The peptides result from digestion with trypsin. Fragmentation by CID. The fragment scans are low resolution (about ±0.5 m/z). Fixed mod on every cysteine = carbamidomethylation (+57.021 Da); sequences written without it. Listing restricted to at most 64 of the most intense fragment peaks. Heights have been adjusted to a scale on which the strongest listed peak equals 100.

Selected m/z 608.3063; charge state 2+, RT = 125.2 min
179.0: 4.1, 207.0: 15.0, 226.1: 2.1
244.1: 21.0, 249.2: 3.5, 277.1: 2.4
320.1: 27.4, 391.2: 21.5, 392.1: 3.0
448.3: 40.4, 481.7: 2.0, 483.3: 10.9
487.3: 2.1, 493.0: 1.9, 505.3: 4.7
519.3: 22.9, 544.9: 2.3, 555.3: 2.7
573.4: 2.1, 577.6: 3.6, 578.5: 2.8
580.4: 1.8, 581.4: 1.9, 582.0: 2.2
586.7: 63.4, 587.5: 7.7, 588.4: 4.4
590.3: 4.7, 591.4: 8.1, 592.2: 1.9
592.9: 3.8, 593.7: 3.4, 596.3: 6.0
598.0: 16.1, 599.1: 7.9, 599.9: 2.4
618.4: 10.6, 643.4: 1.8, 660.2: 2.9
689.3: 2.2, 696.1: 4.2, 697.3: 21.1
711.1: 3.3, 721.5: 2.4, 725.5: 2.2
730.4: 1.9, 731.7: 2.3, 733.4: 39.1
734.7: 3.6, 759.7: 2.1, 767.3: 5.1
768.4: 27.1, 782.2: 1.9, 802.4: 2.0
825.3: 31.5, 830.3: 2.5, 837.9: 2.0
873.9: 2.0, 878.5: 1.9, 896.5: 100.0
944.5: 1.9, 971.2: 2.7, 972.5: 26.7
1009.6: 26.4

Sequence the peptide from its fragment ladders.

The precursor ion at m/z 608.3063 carries charge 2+, so its neutral mass is 1214.598 Da.

y ions, from the C-terminus, starting at water plus a proton (19.018):
y2 244.1: +225.1 = a gap that fits K/Q + P (order open)
y3 391.2: +147.1 = F
y4 448.3: +57.1 = G
y5 519.3: +71.0 = A
y6 618.4: +99.1 = V
y7 733.4: +115.0 = D
y8 896.5: +163.1 = Y
y9 1009.6: +113.1 = L/I
From the end of the y ladder to the whole peptide (MH+): 206.0 = an unassigned stretch

b series, read from the N-terminus, beginning at a proton (1.007):
b(n) 207.0: +206.0 = an unassigned stretch
b(n) 320.1: +113.1 = L/I
b(n) 483.3: +163.2 = Y
b(n) 697.3: +214.0 = a gap that fits D + V, or L/I + T (order open)
b(n) 768.4: +71.1 = A
b(n) 825.3: +56.9 = G
b(n) 972.5: +147.2 = F
Between the last b ion and the whole peptide (MH+ - H2O): 225.1 = a gap that fits K/Q + P (order open)

Together the steps give (206.0 Da)LYDVAGF(225.1 Da), with each open stretch written as its mass. L is written for L/I.

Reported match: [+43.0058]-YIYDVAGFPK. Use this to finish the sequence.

The gap of 206.0 is [+43.0058]-Y, calculated 206.069.
The gap of 225.1 is PK, calculated 225.148.
Total: 1214.597 Da calculated, 1214.598 Da from the precursor.

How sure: high
Matched peaks:
- 896.5: y8
- 448.3: y4
- 733.4: y7
- 825.3: b7
- 320.1: b2
- 768.4: b6
- 972.5: b8
- 1009.6: y9
- 519.3: y5
- 391.2: y3
- 697.3: b5
- 244.1: y2
- 207.0: b1
- 483.3: b3
- 618.4: y6
- 505.3: y9++
- 179.0: a1
- 392.1: y3 13C
- 226.1: y2-H2O